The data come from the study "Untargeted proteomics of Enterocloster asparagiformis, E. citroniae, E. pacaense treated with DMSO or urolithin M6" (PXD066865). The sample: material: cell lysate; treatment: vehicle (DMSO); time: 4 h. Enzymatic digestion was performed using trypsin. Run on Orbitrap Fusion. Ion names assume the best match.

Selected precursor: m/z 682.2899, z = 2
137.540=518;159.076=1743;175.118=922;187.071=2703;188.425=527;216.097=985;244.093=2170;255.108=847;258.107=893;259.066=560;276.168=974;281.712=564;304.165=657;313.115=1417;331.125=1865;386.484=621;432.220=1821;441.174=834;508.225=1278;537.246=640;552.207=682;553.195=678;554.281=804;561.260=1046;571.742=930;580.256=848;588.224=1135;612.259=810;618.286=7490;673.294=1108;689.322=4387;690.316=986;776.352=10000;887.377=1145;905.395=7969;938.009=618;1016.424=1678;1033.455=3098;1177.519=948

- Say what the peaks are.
  776.352 → y(7)
905.395 → y(8)
618.286 → y(5)
689.322 → y(6)
1033.455 → y(9)
187.071 → b(2)
244.093 → b(3)
331.125 → b(4)
432.220 → y(3)
159.076 → a(2)
1016.424 → y(9)-NH3
313.115 → b(4)-H2O
508.225 → y(9)-H2O++
887.377 → y(8)-H2O
588.224 → b(6)
561.260 → y(4)
216.097 → a(3)
1177.519 → y(11)
175.118 → y(1)
258.107 → internal-QE
580.256 → y(11)-H2O++
441.174 → b(5)-H2O
304.165 → y(2)

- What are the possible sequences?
  DAGSQESAGEQER
Confidence: secure, 99%

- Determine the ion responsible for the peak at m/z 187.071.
  The ion b(2) gives the peak at m/z 187.071; it corresponds to the first 2 residues (DA), charge 1+.

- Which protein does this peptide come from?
  Uncharacterized protein (CLOSTASPAR_06405, C0DAV0, [Clostridium] asparagiforme), residues 33 to 45.

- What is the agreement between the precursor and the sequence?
  The theoretical value, m/z 682.2897, yields a relative error of +0.4 ppm.